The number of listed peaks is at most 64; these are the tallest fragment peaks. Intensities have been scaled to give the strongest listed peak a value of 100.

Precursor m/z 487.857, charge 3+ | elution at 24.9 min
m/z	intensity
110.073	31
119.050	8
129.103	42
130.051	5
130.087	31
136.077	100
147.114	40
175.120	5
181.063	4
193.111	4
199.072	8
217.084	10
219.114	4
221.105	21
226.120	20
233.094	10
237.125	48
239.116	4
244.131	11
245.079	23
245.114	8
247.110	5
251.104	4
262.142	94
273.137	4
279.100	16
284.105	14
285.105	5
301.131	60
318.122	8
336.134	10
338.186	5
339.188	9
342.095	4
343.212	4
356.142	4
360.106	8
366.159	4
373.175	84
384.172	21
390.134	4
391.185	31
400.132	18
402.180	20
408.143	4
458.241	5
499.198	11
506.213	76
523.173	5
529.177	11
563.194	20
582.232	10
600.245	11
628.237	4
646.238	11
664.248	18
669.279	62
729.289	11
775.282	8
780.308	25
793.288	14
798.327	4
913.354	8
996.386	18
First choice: TYHM(+15.99)DEYDEDK
Estimated probability: 99%
Elemental formula: C61H84N14O26S
Calculated monoisotopic mass: 1460.5402 Da
Intensity explained: 85%
Bond coverage: 8 of 10
Protein: 1-aminocyclopropane-1-carboxylate synthase-like protein 1 (ACCS, Q96QU6)
Species: Homo sapiens
Explained peaks:
m/z 136.077: Y immonium
m/z 262.142: y_2
m/z 373.175: y_3-H2O
m/z 506.213: y_4
m/z 669.279: y_5
m/z 301.131: internal YH
m/z 237.125: a_2
m/z 129.103: y_1-H2O
m/z 147.114: y_1
m/z 110.073: H immonium
m/z 130.087: y_1-NH3
m/z 391.185: y_3
m/z 780.308: y_6-H2O
m/z 245.079: internal DE
m/z 384.172: b_3-H2O
m/z 402.180: b_3
m/z 563.194: internal YHM(+15.99)D
m/z 400.132: internal HM(+15.99)D
m/z 664.248: b_5
m/z 996.386: y_8-CH4SO
m/z 279.100: internal YD
m/z 793.288: b_6
m/z 729.289: b_6-CH4SO
m/z 646.238: b_5-H2O
m/z 600.245: b_5-CH4SO
m/z 244.131: y_2-H2O
m/z 529.177: internal HM(+15.99)DE
m/z 217.084: internal DE-CO
m/z 775.282: b_6-H2O
m/z 360.106: internal DED
m/z 913.354: y_7
m/z 245.114: y_2-NH3
m/z 247.110: b_2-H2O
m/z 523.173: internal DEYD
m/z 285.105: internal HM(+15.99)
m/z 798.327: y_6
m/z 390.134: internal DEY-H2O
m/z 342.095: internal DED-H2O
m/z 273.137: internal YH-CO
m/z 251.104: internal YD-CO
m/z 408.143: internal DEY

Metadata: The biological material was derived from Homo sapiens. Protease: trypsin. Dissociation method: HCD.